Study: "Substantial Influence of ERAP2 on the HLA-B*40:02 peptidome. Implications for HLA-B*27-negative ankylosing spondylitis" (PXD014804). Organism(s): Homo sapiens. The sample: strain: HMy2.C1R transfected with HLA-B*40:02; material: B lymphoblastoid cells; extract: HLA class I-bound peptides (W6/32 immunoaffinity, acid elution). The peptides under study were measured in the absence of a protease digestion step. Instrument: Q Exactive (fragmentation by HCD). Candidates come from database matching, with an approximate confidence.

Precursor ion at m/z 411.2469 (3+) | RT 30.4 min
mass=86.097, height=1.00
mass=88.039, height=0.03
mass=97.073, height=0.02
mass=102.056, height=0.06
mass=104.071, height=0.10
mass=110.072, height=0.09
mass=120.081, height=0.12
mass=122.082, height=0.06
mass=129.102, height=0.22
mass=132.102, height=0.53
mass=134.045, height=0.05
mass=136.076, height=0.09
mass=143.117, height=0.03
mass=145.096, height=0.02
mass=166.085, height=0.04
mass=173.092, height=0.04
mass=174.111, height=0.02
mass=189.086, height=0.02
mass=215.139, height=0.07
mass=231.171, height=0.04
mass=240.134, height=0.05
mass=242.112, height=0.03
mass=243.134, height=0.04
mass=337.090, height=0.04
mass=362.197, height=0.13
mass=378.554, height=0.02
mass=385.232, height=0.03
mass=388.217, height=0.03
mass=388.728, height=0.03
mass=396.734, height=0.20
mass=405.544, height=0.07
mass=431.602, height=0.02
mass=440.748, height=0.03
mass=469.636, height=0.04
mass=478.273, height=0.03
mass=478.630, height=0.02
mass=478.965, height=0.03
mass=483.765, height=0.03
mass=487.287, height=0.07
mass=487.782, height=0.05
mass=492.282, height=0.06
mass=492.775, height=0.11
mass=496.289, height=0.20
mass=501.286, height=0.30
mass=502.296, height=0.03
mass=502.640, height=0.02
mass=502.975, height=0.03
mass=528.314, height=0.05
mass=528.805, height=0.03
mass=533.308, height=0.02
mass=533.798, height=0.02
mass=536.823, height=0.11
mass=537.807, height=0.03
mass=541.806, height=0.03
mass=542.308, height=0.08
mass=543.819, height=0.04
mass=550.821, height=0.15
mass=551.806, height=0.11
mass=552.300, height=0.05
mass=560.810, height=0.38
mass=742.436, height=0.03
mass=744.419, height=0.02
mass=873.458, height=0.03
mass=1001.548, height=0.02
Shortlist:
1. KEKEKVSTAVL	90%
Intensity explained: 44%
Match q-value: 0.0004
Protein match: 26S proteasome non-ATPase regulatory subunit 1 (PSMD1, Q99460)
Measured neutral mass: 1230.719 Da
Stretches of unproven order: K1-A9
Fragment annotation:
mass=86.097, height=1.00 (L/I immonium)
mass=88.039, height=0.03 (?)
mass=97.073, height=0.02 (?)
mass=102.056, height=0.06 (E immonium)
mass=104.071, height=0.10 (?)
mass=110.072, height=0.09 (?)
mass=120.081, height=0.12 (?)
mass=122.082, height=0.06 (?)
mass=129.102, height=0.22 (?)
mass=132.102, height=0.53 (y1)
mass=134.045, height=0.05 (?)
mass=136.076, height=0.09 (?)
mass=143.117, height=0.03 (?)
mass=145.096, height=0.02 (internal-TA-CO)
mass=166.085, height=0.04 (?)
mass=173.092, height=0.04 (internal-TA)
mass=174.111, height=0.02 (?)
mass=189.086, height=0.02 (internal-ST)
mass=215.139, height=0.07 (?)
mass=231.171, height=0.04 (y2)
mass=240.134, height=0.05 (b2-H2O)
mass=242.112, height=0.03 (?)
mass=243.134, height=0.04 (?)
mass=337.090, height=0.04 (?)
mass=362.197, height=0.13 (?)
mass=378.554, height=0.02 (?)
mass=385.232, height=0.03 (?)
mass=388.217, height=0.03 (?)
mass=388.728, height=0.03 (?)
mass=396.734, height=0.20 (?)
mass=405.544, height=0.07 (?)
mass=431.602, height=0.02 (?)
mass=440.748, height=0.03 (?)
mass=469.636, height=0.04 (?)
mass=478.273, height=0.03 (?)
mass=478.630, height=0.02 (?)
mass=478.965, height=0.03 (?)
mass=483.765, height=0.03 (?)
mass=487.287, height=0.07 (?)
mass=487.782, height=0.05 (?)
mass=492.282, height=0.06 (b9-H2O++)
mass=492.775, height=0.11 (b9-NH3++)
mass=496.289, height=0.20 (?)
mass=501.286, height=0.30 (b9++)
mass=502.296, height=0.03 (?)
mass=502.640, height=0.02 (?)
mass=502.975, height=0.03 (?)
mass=528.314, height=0.05 (?)
mass=528.805, height=0.03 (?)
mass=533.308, height=0.02 (?)
mass=533.798, height=0.02 (?)
mass=536.823, height=0.11 (?)
mass=537.807, height=0.03 (?)
mass=541.806, height=0.03 (?)
mass=542.308, height=0.08 (b10-NH3++)
mass=543.819, height=0.04 (?)
mass=550.821, height=0.15 (b10++)
mass=551.806, height=0.11 (?)
mass=552.300, height=0.05 (?)
mass=560.810, height=0.38 (?)
mass=742.436, height=0.03 (?)
mass=744.419, height=0.02 (?)
mass=873.458, height=0.03 (?)
mass=1001.548, height=0.02 (?)